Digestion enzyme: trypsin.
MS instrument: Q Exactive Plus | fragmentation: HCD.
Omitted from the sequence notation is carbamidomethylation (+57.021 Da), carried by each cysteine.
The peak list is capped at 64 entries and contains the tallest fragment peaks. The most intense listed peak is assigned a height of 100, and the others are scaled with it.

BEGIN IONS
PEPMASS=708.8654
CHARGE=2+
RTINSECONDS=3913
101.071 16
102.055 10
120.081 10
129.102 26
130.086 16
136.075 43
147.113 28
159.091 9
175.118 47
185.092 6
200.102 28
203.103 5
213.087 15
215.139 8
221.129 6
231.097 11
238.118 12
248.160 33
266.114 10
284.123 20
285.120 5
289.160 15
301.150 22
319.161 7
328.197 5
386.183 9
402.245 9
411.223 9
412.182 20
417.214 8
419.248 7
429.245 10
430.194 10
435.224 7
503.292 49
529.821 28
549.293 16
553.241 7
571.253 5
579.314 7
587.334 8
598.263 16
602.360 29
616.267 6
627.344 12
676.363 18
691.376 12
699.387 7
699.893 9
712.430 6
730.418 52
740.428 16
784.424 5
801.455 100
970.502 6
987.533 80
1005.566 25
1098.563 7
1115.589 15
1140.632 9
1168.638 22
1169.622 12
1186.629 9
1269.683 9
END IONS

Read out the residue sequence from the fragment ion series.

Precursor m/z = 708.8654, charge = 2+, neutral mass = 1415.716 Da.

y ions read from the C-terminal end; the starting point is water plus a proton (19.018):
y1 175.118: +156.100 = R
y2 289.160: +114.042 = N
y3 402.245: +113.085 = L/I
y4 503.292: +101.047 = T
y5 602.360: +99.068 = V
y6 730.418: +128.058 = Q
y7 801.455: +71.037 = A
y8 987.533: +186.078 = W
y9 1115.589: +128.056 = Q
y10 1186.629: +71.040 = A
Subtract the last y ion from the whole peptide (MH+): 230.09 = a gap (could be E + T, or M + V, in either order)

b series, N-terminal residue first, counted from a proton (1.007):
b2 231.097: +230.090 = a gap (could be E + T, or M + V, in either order)
b4 430.194: +199.097 = a gap (could be A + Q, in either order)
b5 616.267: +186.073 = W

Together the steps give <230.090>AQWAQVTLNR, with each open stretch written as its mass. Leu and Ile weigh the same, so both are written L.

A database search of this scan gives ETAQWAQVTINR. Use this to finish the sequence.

- ET: calculated 230.090, observed 230.090
Calculated mass 1415.716 Da; observed 1415.716 Da.

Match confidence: 0.99
Annotation: 175.118 is y1; 289.160 is y2; 402.245 is y3; 503.292 is y4; 602.360 is y5; 730.418 is y6; 801.455 is y7; 987.533 is y8; 1115.589 is y9; 1186.629 is y10; 231.097 is b2; 430.194 is b4; 616.267 is b5; 784.424 is y7-17; 970.502 is y8-17; 1098.563 is y9-17; 549.293 is y9-18^2+; 213.087 is b2-18; 284.123 is b3-18; 412.182 is b4-18; 598.263 is b5-18; 102.055 is a1; 203.103 is a2; 200.102 is AQ internal; 215.139 is TI internal; 301.150 is TAQ internal; 386.183 is AQW internal; 101.071 is imm. Q; 159.091 is imm. W
Apparently also in the isolation window: LEDLRIPPAYTK (2+, m/z 708.40): 147.113 is y1; 248.160 is y2; 411.223 is y3; 579.314 is y5; 627.344 is b5; 676.363 is y6; 740.428 is b6; 1005.566 is b9; 1168.638 is b10; 1269.683 is b11